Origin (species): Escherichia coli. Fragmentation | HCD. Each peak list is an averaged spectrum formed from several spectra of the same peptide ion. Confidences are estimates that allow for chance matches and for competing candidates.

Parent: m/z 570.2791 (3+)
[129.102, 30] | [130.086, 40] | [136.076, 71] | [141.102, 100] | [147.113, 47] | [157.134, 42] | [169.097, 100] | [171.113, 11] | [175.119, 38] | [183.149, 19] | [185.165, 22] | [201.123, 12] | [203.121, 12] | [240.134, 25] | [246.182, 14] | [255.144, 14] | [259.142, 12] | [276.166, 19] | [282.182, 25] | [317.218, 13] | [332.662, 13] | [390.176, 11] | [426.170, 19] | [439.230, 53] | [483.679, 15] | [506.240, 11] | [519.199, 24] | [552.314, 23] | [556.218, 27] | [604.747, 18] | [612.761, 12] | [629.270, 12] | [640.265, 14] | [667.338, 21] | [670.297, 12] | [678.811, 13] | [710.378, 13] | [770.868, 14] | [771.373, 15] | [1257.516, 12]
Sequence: APAIVMDDADLELAVK, carrying a potassium ion in place of a proton (+37.956 Da) at an undetermined site (confidence 0.75); else APAIVMDDADIELAVK and a potassium ion in place of a proton (+37.956 Da), position not fixed by the fragments (confidence 0.20)
Peak labels under the best match:
m/z 129.10: y1-H2O
m/z 130.09: y1-NH3
m/z 141.10: a2
m/z 147.11: y1
m/z 169.10: b2
m/z 171.11: internal AV
m/z 240.13: b3
m/z 246.18: y2
m/z 282.18: internal PAI
m/z 317.22: y3
m/z 506.24: y9++
m/z 629.27: y11++
m/z 670.30: y12-NH3++
m/z 678.81: y12++
m/z 770.87: y14++
m/z 771.37: y14++ M+1